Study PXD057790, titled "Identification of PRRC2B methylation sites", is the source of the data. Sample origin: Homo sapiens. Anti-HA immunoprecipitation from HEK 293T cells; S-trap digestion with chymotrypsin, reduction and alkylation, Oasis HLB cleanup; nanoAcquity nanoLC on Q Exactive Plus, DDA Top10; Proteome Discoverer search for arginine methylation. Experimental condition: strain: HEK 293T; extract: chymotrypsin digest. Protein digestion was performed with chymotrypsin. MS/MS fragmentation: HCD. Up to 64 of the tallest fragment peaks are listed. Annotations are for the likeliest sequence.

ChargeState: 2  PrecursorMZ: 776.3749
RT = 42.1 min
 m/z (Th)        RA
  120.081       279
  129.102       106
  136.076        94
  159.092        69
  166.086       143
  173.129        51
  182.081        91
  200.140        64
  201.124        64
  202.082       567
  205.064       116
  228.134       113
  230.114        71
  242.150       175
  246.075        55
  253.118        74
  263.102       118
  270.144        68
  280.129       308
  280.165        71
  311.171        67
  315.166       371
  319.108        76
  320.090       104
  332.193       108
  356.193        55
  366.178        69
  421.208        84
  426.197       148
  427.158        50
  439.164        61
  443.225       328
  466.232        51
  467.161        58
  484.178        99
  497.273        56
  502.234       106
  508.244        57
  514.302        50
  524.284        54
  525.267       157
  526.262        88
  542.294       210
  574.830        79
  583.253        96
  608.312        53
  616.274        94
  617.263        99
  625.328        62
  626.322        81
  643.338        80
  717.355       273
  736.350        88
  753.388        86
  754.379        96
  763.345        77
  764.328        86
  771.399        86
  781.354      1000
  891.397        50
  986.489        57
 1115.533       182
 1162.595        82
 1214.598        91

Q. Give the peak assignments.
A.
166.086 y1
280.129 y2
583.253 y5
781.354 y7
202.082 b2
315.166 b3
443.225 b4
542.294 b5
643.338 b6
771.399 b7
263.102 y2-NH3
467.161 y4-NH3
717.355 y7-CH4SO
763.345 y7-H2O
764.328 y7-NH3
891.397 y8-H2O
426.197 b4-NH3
524.284 b5-H2O
525.267 b5-NH3
625.328 b6-H2O
753.388 b7-H2O
754.379 b7-NH3
173.129 int. VT-CO
200.140 int. NL-CO
201.124 int. VT
205.064 int. GM(+15.99)
228.134 int. NL
230.114 int. TQ
242.150 int. LQ
319.108 int. GM(+15.99)N
356.193 int. NLQ
502.234 int. PTVGM(+15.99)
616.274 int. PTVGM(+15.99)N
120.081 imm(F)

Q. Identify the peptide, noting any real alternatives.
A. SNLQVTQPTVGM(+15.99)NF [secure, 99%]

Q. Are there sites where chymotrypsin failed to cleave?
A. 1 (after L3).

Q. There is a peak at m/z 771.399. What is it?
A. The peak at m/z 771.399 is b7: the first 7 residues (SNLQVTQ), charge 1+.